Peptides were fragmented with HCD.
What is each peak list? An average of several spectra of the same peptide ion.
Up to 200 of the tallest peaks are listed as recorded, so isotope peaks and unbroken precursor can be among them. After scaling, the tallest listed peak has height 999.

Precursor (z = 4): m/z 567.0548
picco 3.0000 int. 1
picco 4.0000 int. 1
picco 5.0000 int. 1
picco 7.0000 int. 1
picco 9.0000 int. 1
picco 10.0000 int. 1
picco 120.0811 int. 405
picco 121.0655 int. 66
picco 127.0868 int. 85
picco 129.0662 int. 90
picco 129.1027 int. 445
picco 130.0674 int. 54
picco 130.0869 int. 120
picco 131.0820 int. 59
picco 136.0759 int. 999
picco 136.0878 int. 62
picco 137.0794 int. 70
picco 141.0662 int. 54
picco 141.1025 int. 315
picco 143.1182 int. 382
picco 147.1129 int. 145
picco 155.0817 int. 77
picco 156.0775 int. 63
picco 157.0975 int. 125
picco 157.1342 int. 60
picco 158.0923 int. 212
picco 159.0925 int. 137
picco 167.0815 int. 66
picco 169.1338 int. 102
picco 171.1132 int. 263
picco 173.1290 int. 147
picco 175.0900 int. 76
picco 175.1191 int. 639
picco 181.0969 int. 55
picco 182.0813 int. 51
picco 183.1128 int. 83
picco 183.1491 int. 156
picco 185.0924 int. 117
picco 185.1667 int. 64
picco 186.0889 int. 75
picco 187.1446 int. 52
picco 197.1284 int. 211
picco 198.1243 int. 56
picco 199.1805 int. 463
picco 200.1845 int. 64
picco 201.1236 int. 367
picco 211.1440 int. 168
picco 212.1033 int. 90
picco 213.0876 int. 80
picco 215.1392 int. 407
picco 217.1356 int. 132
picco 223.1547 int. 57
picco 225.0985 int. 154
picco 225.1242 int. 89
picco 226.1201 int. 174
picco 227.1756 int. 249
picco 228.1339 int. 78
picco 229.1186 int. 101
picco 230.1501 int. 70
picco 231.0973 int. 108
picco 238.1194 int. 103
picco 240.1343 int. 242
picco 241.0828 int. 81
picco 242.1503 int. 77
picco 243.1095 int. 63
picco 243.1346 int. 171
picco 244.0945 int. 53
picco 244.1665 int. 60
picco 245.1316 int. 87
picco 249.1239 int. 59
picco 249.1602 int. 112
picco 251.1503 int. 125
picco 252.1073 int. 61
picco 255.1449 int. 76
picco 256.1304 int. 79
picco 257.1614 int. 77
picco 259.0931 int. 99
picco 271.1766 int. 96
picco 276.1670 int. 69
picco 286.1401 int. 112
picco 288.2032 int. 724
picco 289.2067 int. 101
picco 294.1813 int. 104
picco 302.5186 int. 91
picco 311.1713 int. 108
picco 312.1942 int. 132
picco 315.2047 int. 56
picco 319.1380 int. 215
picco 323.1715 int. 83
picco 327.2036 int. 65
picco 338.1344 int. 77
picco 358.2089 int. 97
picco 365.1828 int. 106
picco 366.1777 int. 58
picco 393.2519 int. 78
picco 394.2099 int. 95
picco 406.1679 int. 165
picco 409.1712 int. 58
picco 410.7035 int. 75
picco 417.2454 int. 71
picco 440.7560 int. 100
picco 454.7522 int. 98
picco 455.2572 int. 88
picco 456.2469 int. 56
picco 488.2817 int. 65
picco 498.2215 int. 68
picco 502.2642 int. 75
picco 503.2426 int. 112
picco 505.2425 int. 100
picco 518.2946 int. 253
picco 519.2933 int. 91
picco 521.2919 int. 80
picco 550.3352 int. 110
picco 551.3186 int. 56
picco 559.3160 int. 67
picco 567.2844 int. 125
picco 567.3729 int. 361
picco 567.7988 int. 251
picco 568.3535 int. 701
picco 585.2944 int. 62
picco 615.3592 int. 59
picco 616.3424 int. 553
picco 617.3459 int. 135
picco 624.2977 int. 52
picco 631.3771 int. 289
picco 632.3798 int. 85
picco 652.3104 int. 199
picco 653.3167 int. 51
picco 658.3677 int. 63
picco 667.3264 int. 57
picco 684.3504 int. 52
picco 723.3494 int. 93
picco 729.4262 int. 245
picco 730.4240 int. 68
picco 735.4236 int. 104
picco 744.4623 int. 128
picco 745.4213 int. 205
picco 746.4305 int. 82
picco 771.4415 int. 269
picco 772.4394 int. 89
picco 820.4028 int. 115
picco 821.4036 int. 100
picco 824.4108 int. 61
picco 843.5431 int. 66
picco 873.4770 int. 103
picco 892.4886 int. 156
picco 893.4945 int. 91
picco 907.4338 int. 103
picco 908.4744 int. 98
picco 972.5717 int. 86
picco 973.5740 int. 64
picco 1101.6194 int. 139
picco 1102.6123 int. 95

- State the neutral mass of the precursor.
  Result 2264.190 Da; calc: (m/z − 1.00728) × 4.

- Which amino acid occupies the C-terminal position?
  Arginine, R.

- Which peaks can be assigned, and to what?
  158.0923 = y_1-NH3; 175.1191 = y_1; 231.0973 = a_2; 240.1343 = internal-PAA; 241.0828 = b_2-H2O; 259.0931 = b_2; 271.1766 = y_2-NH3; 288.2032 = y_2; 289.2067 = y_2 13C; 311.1713 = internal-PAAA; 327.2036 = internal-PTK; 338.1344 = b_3-H2O; 409.1712 = b_4-H2O; 417.2454 = y_3; 456.2469 = internal-PTKE; 498.2215 = b_5; 518.2946 = y_4; 519.2933 = y_4 13C; 585.2944 = internal-PTKEE; 615.3592 = y_10++; 631.3771 = y_5; 632.3798 = y_5 13C; 684.3504 = internal-PTKEEV; 744.4623 = y_6; 972.5717 = y_8; 973.5740 = y_8 13C; 1101.6194 = y_9; 1102.6123 = y_9 13C

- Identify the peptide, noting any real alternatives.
  1) EEPAAATPAPTKEEVLLTEIR (firm, 99%)